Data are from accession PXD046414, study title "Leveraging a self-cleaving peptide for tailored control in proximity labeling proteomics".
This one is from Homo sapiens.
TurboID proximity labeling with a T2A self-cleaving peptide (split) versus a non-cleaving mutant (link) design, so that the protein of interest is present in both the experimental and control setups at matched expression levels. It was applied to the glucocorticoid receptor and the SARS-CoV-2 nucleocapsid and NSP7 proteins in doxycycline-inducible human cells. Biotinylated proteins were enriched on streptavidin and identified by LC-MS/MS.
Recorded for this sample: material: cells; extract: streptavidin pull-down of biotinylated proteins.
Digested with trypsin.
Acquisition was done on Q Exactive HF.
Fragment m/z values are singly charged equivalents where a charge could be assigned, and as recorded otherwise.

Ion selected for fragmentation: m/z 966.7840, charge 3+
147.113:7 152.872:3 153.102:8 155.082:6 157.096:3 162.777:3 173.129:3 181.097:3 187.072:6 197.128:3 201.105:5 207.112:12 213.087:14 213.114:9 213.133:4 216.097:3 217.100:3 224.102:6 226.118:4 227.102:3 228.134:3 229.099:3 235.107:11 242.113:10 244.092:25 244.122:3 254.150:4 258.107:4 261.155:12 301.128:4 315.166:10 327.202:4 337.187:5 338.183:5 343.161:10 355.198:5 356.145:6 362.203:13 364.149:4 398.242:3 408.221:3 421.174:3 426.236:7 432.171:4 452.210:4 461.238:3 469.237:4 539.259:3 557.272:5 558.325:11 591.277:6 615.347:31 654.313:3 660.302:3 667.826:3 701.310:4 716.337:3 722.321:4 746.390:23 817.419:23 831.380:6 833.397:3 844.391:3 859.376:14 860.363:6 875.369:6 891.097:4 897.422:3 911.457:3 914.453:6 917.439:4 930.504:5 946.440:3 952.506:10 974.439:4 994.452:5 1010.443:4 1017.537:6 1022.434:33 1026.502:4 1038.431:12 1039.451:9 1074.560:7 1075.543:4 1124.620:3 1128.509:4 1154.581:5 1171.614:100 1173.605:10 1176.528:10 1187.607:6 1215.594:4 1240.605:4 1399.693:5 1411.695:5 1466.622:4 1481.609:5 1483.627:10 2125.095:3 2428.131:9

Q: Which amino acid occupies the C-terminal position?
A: Residue: lysine (K).

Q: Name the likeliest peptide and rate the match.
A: AYEQVMHYPGYGSPM[+15.9949]PGSLAMGPVTNK (0.85) / AYEQVM[+15.9949]HYPGYGSPMPGSLAMGPVTNK (0.15)

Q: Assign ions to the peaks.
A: y1 (147.113); internal-PG (155.082); internal-PV (197.128); a2 (207.112); internal-TN (216.097); b2-H2O (217.100); internal-GSP-H2O (224.102); internal-QV (228.134); b2 (235.107); internal-GSP (242.113); internal-GPV (254.150); internal-EQ (258.107); y2 (261.155); internal-HY (301.128); internal-VTN (315.166); internal-PGSL (355.198); y3 (362.203); b3 (364.149); internal-YEQ (421.174); internal-PGSLA (426.236); internal-MHY (432.171); internal-PGSLAM (557.272); y5 (558.325); b5 (591.277); y6 (615.347); b6 (722.321); y7 (746.390); y8 (817.419); a7 (831.380); b7 (859.376); y9 (930.504); y10 (1017.537); b8 (1022.434); y11 (1074.560); y12-NH3 (1154.581); y12 (1171.614); b13 (1483.627)